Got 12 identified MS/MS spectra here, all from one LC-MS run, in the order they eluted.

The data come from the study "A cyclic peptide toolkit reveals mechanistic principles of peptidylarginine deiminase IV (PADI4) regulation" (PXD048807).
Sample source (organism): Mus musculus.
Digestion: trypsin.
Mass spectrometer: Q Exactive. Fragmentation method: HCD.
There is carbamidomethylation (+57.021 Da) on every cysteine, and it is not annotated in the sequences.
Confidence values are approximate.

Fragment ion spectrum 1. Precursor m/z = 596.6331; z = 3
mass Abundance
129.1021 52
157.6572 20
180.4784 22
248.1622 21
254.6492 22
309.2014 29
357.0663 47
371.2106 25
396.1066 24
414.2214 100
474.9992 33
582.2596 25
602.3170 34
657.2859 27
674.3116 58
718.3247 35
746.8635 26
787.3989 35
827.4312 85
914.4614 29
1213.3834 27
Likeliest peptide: KSQSENLSSPQNNQVK
How sure: probable, 90%
Ions assigned:
  129.1021 y1-H2O
  414.2214 y7(2+)
  582.2596 int. PQNNQ
  602.3170 y5
  657.2859 b6-NH3
  674.3116 b6
  787.3989 b7
  827.4312 y7
  914.4614 y8

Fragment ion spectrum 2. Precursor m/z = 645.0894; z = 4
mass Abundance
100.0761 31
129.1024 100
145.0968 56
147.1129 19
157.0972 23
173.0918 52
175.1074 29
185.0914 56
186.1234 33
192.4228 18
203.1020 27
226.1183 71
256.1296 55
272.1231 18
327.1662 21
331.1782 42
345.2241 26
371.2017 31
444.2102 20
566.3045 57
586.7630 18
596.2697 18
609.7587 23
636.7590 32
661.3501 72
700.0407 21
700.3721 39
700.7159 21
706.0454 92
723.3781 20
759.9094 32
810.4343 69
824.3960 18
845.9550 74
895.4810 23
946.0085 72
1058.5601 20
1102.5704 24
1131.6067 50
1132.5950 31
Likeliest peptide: ATTTSPQTVATTTGKPSASKPGTGTTK
How sure: probable, 90%
Ions assigned:
  129.1024 y1-H2O
  145.0968 a2
  147.1129 y1
  157.0972 int. SP-CO
  173.0918 b2
  175.1074 y3(2+)
  185.0914 int. SP
  186.1234 int. GK
  203.1020 int. TT
  226.1183 int. PQ
  256.1296 b3-H2O
  327.1662 int. PQT
  331.1782 y7(2+)
  444.2102 b5-H2O
  566.3045 y12(2+)
  661.3501 y7
  700.3721 y15-H2O(2+)
  706.0454 y22(3+)
  759.9094 y16(2+)
  810.4343 y17(2+)
  845.9550 y18(2+)
  895.4810 y19(2+)
  946.0085 y20(2+)
  1058.5601 y22(2+)
  1131.6067 y12

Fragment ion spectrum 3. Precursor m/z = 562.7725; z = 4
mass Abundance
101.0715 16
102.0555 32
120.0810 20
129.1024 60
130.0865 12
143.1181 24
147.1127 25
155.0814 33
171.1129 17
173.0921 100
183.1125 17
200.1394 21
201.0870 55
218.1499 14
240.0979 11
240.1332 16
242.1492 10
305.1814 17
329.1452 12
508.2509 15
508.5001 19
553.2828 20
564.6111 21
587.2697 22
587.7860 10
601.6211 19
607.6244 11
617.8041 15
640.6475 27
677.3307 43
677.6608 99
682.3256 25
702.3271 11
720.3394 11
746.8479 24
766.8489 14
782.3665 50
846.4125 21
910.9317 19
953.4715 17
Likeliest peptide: AEQVEKAEEENRSENSLSAK
How sure: secure, 99%
Ions assigned:
  101.0715 imm(Q)
  102.0555 imm(E)
  129.1024 y1-H2O
  130.0865 y1-NH3
  147.1127 y1
  173.0921 a2
  200.1394 y2-H2O
  201.0870 b2
  218.1499 y2
  305.1814 y3
  329.1452 b3
  553.2828 y10(2+)
  564.6111 y15(3+)
  607.6244 y16(3+)
  617.8041 y11(2+)
  640.6475 y17(3+)
  682.3256 y12(2+)
  746.8479 y13(2+)
  782.3665 y14(2+)
  846.4125 y15(2+)
  910.9317 y16(2+)

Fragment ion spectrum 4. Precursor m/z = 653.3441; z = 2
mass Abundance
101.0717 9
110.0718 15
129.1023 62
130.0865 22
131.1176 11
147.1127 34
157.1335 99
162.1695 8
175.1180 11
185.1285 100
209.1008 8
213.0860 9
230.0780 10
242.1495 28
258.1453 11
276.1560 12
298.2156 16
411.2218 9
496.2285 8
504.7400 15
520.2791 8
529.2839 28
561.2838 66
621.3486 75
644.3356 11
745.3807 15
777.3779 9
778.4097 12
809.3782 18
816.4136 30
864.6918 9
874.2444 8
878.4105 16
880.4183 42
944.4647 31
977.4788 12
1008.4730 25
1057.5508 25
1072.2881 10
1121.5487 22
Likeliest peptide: AILQATM[+15.9949]REEK
How sure: secure, 99%
Ions assigned:
  101.0717 imm(Q)
  129.1023 y1-H2O
  130.0865 y1-NH3
  147.1127 y1
  157.1335 a2
  185.1285 b2
  242.1495 int. LQ
  258.1453 y2-H2O
  276.1560 y2
  298.2156 b3
  496.2285 y8-NH3(2+)
  504.7400 y8(2+)
  529.2839 y9-CH4SO(2+)
  561.2838 y9(2+)
  621.3486 precursor-CH4SO(2+)
  644.3356 precursor-H2O(2+)
  745.3807 b7
  809.3782 y6
  880.4183 y7
  1008.4730 y8
  1121.5487 y9

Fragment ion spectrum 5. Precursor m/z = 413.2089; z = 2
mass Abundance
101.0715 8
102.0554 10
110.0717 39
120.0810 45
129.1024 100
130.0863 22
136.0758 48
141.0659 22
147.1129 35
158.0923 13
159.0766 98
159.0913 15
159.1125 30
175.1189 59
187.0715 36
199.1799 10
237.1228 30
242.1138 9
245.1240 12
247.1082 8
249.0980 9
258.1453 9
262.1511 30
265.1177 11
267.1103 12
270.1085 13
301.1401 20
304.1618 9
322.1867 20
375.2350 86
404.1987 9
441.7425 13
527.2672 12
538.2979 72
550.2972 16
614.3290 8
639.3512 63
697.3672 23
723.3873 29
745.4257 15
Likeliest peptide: DATYLSR
How sure: secure, 99%
Ions assigned:
  136.0758 imm(Y)
  158.0923 y1-NH3
  159.0766 a2
  175.1189 y1
  187.0715 b2
  237.1228 int. TY-CO
  245.1240 y2-NH3
  247.1082 int. TY-H2O
  262.1511 y2
  265.1177 int. TY
  270.1085 b3-H2O
  375.2350 y3
  538.2979 y4
  639.3512 y5

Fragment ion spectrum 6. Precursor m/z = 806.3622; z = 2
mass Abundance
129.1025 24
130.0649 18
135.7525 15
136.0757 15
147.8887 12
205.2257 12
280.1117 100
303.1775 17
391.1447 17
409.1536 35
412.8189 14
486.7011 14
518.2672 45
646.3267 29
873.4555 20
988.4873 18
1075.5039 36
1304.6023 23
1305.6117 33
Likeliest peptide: CFTQSDNLQSQQR
How sure: secure, 99%
Ions assigned:
  280.1117 a2
  303.1775 y2
  391.1447 b3-H2O
  409.1536 b3
  518.2672 y4
  646.3267 y5
  873.4555 y7
  988.4873 y8
  1075.5039 y9
  1304.6023 y11
  1305.6117 y11 13C

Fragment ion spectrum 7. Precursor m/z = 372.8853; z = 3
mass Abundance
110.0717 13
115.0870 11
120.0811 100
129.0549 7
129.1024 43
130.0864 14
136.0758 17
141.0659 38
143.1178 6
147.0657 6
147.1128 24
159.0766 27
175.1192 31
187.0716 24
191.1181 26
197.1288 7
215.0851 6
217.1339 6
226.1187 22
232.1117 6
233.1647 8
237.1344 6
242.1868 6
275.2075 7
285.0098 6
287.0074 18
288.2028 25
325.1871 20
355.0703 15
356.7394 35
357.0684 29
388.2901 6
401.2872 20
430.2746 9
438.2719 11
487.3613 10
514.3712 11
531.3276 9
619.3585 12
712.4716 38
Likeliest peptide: ADAFPQVLKK
How sure: secure, 99%
Ions assigned:
  120.0811 imm(F)
  129.1024 y1-H2O
  130.0864 y1-NH3
  147.1128 y1
  159.0766 a2
  187.0716 b2
  275.2075 y2
  325.1871 int. PQV
  356.7394 y6(2+)
  388.2901 y3
  430.2746 y7(2+)
  438.2719 int. PQVL
  487.3613 y4
  712.4716 y6

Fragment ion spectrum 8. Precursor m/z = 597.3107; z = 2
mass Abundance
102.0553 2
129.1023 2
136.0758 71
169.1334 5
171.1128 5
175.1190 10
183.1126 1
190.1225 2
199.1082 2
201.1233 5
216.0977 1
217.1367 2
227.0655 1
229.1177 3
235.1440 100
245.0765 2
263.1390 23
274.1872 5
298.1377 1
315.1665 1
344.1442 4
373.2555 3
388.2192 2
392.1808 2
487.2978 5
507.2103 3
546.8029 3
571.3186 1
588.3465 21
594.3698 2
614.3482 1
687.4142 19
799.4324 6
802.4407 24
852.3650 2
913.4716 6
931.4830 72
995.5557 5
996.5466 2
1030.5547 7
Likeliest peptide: YVEDVTNVVR
How sure: secure, 99%
Ions assigned:
  102.0553 imm(E)
  136.0758 imm(Y)
  175.1190 y1
  183.1126 int. VT-H2O
  201.1233 int. VT
  216.0977 int. TN
  227.0655 int. ED-H2O
  229.1177 int. VE
  235.1440 a2
  245.0765 int. ED
  263.1390 b2
  274.1872 y2
  315.1665 int. VTN
  344.1442 int. VED
  373.2555 y3
  392.1808 b3
  487.2978 y4
  507.2103 b4
  571.3186 y5-NH3
  588.3465 y5
  687.4142 y6
  802.4407 y7
  913.4716 y8-H2O
  931.4830 y8
  1030.5547 y9

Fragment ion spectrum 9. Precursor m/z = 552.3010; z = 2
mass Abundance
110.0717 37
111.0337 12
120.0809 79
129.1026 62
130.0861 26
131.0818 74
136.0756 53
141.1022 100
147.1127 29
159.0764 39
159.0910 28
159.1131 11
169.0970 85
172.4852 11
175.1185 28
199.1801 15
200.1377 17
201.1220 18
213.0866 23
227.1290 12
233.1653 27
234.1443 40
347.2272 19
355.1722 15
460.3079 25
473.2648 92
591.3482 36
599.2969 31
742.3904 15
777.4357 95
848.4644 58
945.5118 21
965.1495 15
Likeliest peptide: SAPAWMLLSK
How sure: secure, 99%
Ions assigned:
  129.1026 y1-H2O
  130.0861 y1-NH3
  131.0818 a2
  141.1022 int. AP-CO
  147.1127 y1
  159.0764 b2
  159.0910 imm(W)
  169.0970 int. AP
  201.1220 int. LS
  234.1443 y2
  347.2272 y3
  355.1722 int. PAW
  460.3079 y4
  473.2648 y8(2+)
  591.3482 y5
  599.2969 int. PAWML
  777.4357 y6
  848.4644 y7
  945.5118 y8

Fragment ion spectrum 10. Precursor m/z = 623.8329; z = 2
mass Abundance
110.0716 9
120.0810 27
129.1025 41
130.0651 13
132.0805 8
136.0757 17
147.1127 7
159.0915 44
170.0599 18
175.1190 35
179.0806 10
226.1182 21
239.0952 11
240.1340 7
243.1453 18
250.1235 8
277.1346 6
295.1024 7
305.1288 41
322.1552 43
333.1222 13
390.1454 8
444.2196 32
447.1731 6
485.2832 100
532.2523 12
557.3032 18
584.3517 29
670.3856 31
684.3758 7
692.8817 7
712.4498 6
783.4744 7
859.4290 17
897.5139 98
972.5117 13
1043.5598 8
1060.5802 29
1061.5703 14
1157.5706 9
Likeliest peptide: WYGGILLGPDR
How sure: secure, 99%
Ions assigned:
  136.0757 imm(Y)
  159.0915 imm(W)
  175.1190 y1
  322.1552 a2
  444.2196 y4
  557.3032 y5
  670.3856 y6
  783.4744 y7
  897.5139 y9
  1043.5598 y10-NH3
  1060.5802 y10

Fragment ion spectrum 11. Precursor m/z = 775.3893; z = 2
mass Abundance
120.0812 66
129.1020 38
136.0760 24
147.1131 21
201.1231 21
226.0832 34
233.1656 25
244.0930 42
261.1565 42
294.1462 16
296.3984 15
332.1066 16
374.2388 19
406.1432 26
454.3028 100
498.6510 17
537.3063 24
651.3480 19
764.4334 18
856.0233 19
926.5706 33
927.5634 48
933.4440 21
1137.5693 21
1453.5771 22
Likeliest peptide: ENLENWLNYLNK
How sure: secure, 99%
Ions assigned:
  129.1020 y1-H2O
  136.0760 imm(Y)
  147.1131 y1
  226.0832 b2-H2O
  244.0930 b2
  261.1565 y2
  374.2388 y3
  537.3063 y4
  651.3480 y5
  764.4334 y6

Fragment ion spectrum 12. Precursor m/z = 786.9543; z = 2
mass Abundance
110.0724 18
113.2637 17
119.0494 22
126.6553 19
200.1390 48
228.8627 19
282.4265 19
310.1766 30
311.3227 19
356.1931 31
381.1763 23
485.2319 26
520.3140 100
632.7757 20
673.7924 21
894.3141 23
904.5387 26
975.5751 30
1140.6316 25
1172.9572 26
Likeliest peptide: NLQELATVLAPLYK
How sure: probable, 90%
Ions assigned:
  200.1390 a2
  310.1766 y2
  356.1931 b3
  485.2319 b4
  520.3140 y4
  904.5387 y8
  975.5751 y9